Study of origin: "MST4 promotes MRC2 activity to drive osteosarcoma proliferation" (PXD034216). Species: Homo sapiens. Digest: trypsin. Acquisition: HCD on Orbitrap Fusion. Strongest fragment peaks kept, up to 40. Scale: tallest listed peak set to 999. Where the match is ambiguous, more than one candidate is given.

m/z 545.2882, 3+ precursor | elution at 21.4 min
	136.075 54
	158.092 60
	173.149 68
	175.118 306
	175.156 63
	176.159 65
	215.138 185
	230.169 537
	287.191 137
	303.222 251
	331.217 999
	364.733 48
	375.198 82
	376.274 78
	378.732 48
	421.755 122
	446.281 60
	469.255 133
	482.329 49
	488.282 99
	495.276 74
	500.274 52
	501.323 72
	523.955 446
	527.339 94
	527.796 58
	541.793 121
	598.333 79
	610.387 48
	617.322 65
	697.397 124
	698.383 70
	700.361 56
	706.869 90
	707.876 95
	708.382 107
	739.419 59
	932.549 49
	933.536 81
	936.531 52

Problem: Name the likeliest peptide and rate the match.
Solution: [+229.1629]-LRQENM[+15.9949]ELAER
Probability correct: 0.99
Runners-up: none

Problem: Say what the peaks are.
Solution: 230.17 = intact tag, 523.96 = parent-CH4SO+++, 175.12 = y_1, 488.28 = y_4, 375.20 = y_3, 617.32 = y_5, 158.09 = y_1-NH3, 700.36 = y_6-CH4SO, 482.33 = b_2-NH3, 610.39 = b_3-NH3, 378.73 = b_4++

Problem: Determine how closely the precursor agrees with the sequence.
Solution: A theoretical m/z of 545.2892 puts the error at -1.8 ppm.